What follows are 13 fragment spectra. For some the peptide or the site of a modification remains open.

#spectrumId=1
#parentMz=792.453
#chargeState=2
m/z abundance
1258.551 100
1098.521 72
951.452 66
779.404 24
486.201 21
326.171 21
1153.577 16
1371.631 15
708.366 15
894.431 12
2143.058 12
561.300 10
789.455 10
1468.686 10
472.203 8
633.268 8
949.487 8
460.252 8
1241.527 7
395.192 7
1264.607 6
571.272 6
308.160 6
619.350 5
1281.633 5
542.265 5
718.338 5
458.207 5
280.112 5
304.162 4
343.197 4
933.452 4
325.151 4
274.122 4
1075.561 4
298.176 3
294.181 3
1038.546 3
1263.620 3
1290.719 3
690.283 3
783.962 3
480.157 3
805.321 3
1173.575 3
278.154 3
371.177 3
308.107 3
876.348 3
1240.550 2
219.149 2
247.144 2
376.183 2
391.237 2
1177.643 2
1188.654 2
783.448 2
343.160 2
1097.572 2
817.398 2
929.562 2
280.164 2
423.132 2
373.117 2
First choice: KPGIIGFGPFYIFK, probability 0.90
Formula: C82H118N16O16; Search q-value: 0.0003; Protein match: Neuroglian (NEMVEDRAFT_v1g240518, A7RT95); Measured neutral mass: 1582.891 Da; Residues whose order the peaks leave open: K1-I4, G6-Y11, F13-K14
Annotated peaks: 1075.561 -> y9; 294.181 -> y2; 1290.719 -> b12; 1177.643 -> b11; 1188.654 -> y10; 783.448 -> prec-H2O++

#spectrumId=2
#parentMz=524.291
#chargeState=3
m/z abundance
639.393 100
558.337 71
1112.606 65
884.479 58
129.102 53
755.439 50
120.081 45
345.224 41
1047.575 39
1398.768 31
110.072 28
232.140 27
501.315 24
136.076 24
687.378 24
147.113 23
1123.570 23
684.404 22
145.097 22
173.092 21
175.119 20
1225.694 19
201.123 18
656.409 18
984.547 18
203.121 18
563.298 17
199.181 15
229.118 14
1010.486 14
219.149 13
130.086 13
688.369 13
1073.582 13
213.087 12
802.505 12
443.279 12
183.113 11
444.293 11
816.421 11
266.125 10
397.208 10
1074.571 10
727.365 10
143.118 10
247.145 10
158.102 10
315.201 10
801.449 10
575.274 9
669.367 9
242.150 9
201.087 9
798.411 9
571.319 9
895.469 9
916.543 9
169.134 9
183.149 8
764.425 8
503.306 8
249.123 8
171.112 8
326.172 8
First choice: TALRELAEEGGVIGR, probability 0.99
Formula: C66H115N21O23; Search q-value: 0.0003; Protein match: Alanine--glyoxylate aminotransferase (NEMVEDRAFT_v1g170730, A7SHM7); Measured neutral mass: 1569.851 Da; Residues whose order the peaks leave open: T1-A2, L3-E5
Annotated peaks: 558.337 -> y6; 884.479 -> b8; 755.439 -> b7; 345.224 -> y3; 1398.768 -> y13; 232.140 -> y2; 501.315 -> y5; 687.378 -> y7; 684.404 -> b6; 145.097 -> a2; 173.092 -> b2; 175.119 -> y1; 656.409 -> a6; 444.293 -> y4; 816.421 -> y8; 669.367 -> y7-H2O; 798.411 -> y8-H2O; 571.319 -> b5

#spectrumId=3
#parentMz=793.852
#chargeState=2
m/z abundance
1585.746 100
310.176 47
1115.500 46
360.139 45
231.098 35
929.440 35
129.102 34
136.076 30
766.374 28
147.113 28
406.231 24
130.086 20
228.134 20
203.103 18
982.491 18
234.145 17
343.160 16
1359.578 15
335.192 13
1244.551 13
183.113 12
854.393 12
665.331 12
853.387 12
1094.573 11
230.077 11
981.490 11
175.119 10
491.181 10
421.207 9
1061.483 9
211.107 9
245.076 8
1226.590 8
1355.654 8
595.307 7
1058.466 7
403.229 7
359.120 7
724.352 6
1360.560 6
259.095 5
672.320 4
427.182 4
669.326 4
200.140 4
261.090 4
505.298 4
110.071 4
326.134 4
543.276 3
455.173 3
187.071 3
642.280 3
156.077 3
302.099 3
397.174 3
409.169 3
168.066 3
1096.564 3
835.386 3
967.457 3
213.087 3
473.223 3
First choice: LNDEGEYTC(cam)VATSK, probability 0.99
Formula: C65H103N17O27S; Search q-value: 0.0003; Protein match: Ig-like domain-containing protein (NEMVEDRAFT_v1g81070, A7RGM2); Measured neutral mass: 1585.689 Da; Residues whose order the peaks leave open: L1-N2
Annotated peaks: 1115.500 -> y10; 929.440 -> y8; 129.102 -> y1-H2O; 136.076 -> imm(Y); 766.374 -> y7; 147.113 -> y1; 406.231 -> y4; 130.086 -> y1-NH3; 228.134 -> b2; 234.145 -> y2; 343.160 -> b3; 1359.578 -> y12; 335.192 -> y3; 1244.551 -> y11; 665.331 -> y6; 211.107 -> b2-NH3; 1058.466 -> y9; 359.120 -> int(NDE); 200.140 -> a2; 505.298 -> y5; 326.134 -> b3-NH3; 455.173 -> b4-NH3; 302.099 -> int(DEG)

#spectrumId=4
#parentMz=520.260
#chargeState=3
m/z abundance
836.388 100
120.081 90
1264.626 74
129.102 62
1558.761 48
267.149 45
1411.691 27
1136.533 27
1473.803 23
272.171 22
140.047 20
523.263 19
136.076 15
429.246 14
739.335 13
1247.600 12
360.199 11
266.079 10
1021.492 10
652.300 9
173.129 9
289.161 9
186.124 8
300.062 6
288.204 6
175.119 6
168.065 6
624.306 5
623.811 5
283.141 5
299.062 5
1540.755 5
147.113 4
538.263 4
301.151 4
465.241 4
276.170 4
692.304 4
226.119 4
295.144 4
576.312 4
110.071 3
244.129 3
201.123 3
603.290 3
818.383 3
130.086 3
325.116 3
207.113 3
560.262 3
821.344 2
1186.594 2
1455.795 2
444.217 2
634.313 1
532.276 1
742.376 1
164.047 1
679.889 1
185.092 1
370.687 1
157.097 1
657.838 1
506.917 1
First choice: FFKDGKPSEYAGGR, probability 0.99
Formula: C71H103N19O21; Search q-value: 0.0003; Protein match: Protein disulfide-isomerase (NEMVEDRAFT_v1g118540, A7SHH5); Measured neutral mass: 1557.758 Da; Residues whose order the peaks leave open: G5-K6
Annotated peaks: 836.388 -> y8; 120.081 -> imm(F); 1264.626 -> y12; 1558.761 -> prec; 267.149 -> a2; 1411.691 -> y13; 1136.533 -> y11; 523.263 -> y5; 136.076 -> imm(Y); 429.246 -> int(KDGK); 739.335 -> y7; 1247.600 -> y12-NH3; 360.199 -> y4; 652.300 -> y6; 289.161 -> y3; 186.124 -> int(GK); 175.119 -> y1; 624.306 -> y12-NH3++; 623.811 -> y12-H2O++; 538.263 -> b4; 301.151 -> int(KDG); 276.170 -> int(FK); 295.144 -> b2; 244.129 -> int(KD); 818.383 -> y8-H2O; 560.262 -> y11-NH3++; 185.092 -> int(PS); 157.097 -> int(PS-CO)

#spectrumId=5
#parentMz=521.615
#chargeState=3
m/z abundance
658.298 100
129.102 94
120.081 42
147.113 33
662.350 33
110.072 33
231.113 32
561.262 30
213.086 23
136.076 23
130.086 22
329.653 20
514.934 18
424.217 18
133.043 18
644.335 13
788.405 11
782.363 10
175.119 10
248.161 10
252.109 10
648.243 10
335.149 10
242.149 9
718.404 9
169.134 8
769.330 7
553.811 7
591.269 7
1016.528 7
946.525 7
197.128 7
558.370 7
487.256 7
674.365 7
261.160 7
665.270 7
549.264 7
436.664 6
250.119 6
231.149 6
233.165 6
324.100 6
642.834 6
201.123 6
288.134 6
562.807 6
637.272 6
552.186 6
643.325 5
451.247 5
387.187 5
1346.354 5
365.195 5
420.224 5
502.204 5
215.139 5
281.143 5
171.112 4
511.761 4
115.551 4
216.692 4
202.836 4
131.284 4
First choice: KFSALDLNIHNYK, probability 0.99
Formula: C72H111N19O20; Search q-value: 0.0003; Protein match: Bleomycin hydrolase (NEMVEDRAFT_v1g86594, A7RM23); Measured neutral mass: 1561.823 Da; Residues whose order the peaks leave open: K1-F2, S3-L5, N11-Y12
Annotated peaks: 129.102 -> y1-H2O; 120.081 -> imm(F); 147.113 -> y1; 662.350 -> b6; 110.072 -> imm(H); 136.076 -> imm(Y); 130.086 -> y1-NH3; 424.217 -> y3; 644.335 -> y11++; 788.405 -> y6; 1016.528 -> y8; 674.365 -> y5; 451.247 -> y7++; 387.187 -> int(SALD); 365.195 -> int(NIH); 281.143 -> y4++

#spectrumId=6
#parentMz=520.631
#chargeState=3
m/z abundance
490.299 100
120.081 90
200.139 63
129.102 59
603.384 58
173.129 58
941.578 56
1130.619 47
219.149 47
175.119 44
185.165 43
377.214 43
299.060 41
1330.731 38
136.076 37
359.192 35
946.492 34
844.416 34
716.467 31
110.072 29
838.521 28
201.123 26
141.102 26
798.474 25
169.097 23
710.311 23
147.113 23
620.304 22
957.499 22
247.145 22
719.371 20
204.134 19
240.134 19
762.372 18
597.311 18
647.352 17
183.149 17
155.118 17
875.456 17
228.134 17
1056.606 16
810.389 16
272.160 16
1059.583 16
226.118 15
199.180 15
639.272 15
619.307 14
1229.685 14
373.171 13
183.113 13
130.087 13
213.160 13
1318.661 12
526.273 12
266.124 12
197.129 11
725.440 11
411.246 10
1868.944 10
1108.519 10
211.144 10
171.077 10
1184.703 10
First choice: VFEKDPQLIITTR, probability 0.99
Formula: C71H118N18O21; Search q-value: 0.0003; Protein match: RRM domain-containing protein (NEMVEDRAFT_v1g192886, A7SRZ1); Measured neutral mass: 1558.871 Da; Residues whose order the peaks leave open: V1-F2, P6-Q7
Annotated peaks: 490.299 -> y4; 120.081 -> imm(F); 603.384 -> y5; 941.578 -> y8; 219.149 -> a2; 175.119 -> y1; 377.214 -> y3; 844.416 -> b7; 716.467 -> y6; 957.499 -> b8; 247.145 -> b2; 1056.606 -> y9; 619.307 -> b5; 373.171 -> int(EKD); 1184.703 -> y10

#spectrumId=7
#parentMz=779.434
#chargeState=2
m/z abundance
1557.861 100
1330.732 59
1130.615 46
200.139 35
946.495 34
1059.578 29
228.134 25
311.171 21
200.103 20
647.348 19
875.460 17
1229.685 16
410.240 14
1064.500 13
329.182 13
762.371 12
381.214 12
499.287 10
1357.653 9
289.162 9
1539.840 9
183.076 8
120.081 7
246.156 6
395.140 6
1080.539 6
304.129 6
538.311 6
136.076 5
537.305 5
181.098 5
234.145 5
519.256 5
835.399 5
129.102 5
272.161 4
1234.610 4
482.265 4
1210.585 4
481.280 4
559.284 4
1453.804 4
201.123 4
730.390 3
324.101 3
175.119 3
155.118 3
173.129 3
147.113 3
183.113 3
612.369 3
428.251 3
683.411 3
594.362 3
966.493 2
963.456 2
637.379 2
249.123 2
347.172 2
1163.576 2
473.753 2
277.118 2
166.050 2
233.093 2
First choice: unidentified
Measured neutral mass: 1556.853 Da

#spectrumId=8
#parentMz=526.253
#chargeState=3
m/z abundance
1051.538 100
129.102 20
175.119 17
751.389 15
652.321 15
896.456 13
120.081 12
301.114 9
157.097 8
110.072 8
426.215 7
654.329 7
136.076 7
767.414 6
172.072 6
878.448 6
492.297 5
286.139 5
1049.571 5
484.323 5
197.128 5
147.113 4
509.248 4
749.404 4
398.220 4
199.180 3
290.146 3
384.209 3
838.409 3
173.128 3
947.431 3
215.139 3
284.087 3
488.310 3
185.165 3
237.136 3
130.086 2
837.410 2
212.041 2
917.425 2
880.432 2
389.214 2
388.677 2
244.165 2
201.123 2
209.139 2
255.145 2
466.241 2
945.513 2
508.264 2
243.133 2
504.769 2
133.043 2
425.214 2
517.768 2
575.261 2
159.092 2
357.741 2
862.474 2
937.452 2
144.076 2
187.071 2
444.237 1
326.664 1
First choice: HVRDSVGSFSESNR, probability 0.45
Measured neutral mass: 1575.737 Da
Annotated peaks: 175.119 -> y1; 751.389 -> b7; 120.081 -> imm(F); 110.072 -> imm(H); 838.409 -> b8; 237.136 -> b2; 209.139 -> a2; 508.264 -> b4

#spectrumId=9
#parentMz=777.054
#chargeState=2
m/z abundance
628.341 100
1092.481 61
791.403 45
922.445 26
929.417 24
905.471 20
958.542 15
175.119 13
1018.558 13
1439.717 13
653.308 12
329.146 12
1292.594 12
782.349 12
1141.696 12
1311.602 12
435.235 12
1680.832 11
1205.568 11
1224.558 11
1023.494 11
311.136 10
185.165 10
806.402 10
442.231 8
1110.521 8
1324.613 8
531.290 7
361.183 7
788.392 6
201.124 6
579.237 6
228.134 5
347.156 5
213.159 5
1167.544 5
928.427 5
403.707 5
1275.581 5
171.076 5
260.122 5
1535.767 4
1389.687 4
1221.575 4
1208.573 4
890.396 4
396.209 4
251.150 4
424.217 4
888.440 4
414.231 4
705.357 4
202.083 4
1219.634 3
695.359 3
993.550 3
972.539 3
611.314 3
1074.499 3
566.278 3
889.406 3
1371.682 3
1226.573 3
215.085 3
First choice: unassigned
Measured neutral mass: 1552.093 Da

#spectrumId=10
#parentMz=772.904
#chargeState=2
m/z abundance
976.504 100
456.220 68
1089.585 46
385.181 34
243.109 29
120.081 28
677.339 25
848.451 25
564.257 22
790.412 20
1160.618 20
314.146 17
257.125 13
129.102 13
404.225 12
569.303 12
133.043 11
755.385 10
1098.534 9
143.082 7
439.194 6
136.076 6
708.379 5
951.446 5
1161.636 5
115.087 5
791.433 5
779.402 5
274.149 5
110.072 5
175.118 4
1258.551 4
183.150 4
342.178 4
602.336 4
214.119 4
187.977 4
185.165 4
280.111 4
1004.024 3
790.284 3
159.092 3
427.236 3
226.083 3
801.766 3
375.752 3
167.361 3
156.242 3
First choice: none found
Measured neutral mass: 1543.793 Da

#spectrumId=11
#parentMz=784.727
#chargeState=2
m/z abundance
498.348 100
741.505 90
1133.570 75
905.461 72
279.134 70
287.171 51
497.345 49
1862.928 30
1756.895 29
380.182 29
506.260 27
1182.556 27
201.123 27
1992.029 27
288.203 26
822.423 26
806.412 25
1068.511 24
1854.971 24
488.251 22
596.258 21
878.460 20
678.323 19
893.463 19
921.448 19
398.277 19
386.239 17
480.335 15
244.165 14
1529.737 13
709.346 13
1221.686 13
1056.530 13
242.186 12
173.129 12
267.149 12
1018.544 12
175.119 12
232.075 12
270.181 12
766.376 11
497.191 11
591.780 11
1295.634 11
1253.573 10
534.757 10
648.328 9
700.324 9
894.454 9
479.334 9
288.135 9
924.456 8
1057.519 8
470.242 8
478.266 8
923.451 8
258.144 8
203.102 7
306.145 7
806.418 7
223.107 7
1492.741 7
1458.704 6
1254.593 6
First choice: no reliable match
Measured neutral mass: 1567.439 Da

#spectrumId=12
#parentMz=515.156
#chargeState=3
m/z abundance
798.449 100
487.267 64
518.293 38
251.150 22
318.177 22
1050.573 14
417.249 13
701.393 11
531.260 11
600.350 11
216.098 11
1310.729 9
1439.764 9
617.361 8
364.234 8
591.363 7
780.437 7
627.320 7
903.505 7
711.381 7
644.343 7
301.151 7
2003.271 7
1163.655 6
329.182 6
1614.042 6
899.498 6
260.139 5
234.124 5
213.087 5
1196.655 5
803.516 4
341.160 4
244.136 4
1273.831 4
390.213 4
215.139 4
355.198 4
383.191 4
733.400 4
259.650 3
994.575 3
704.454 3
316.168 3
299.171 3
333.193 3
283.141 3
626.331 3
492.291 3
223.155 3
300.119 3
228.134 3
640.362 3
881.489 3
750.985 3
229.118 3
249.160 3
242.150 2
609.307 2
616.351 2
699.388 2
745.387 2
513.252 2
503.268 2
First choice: unassigned
Measured neutral mass: 1542.446 Da

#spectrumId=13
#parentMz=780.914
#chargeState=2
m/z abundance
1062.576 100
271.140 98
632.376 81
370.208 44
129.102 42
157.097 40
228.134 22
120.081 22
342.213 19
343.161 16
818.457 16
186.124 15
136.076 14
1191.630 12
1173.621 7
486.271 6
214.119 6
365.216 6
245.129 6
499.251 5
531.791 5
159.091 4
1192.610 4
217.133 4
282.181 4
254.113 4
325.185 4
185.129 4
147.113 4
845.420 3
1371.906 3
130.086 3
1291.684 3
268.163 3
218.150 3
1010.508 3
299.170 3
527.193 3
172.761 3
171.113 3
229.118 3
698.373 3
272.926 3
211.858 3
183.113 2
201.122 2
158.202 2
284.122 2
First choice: no confident match
Measured neutral mass: 1559.813 Da

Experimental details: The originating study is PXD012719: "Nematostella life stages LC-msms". Sample source (organism): Nematostella vectensis. Proteins were digested with trypsin. Source instrument: Q Exactive. These are deconvoluted peaks, so an ion of higher charge, the precursor included, can appear at its 1+ m/z.